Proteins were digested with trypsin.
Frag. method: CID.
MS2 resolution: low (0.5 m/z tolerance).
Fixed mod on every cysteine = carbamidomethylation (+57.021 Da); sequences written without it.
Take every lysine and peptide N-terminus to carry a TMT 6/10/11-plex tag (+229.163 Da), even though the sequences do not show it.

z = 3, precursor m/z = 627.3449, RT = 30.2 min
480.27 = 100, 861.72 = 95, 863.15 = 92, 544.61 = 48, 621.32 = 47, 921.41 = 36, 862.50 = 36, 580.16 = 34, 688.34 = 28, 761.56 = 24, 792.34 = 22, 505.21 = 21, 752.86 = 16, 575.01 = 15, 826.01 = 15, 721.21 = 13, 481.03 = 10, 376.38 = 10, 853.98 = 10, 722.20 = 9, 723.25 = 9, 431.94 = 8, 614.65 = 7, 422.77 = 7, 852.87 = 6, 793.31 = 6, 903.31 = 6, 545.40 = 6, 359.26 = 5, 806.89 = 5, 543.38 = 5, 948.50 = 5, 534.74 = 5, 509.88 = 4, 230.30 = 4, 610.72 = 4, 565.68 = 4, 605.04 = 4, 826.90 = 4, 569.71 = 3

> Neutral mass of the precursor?
(m/z − 1.00728) × 3 = 1879.013 Da.

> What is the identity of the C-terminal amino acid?
It is lysine (K).

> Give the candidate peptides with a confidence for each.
{"EQKDEASEEK": 0.99}

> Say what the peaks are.
y1	376.38
b3^2	422.77
b4^2	480.27
y2	505.21
b5^2	544.61
b6^2	580.16
precursor-H2O^3	621.32
b8^2 or y8-H2O^2	688.34
y4	721.21
y9^2	761.56
y5	792.34
y5 M+1	793.31
y6	921.41

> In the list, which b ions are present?
b3, b4, b5 and b6.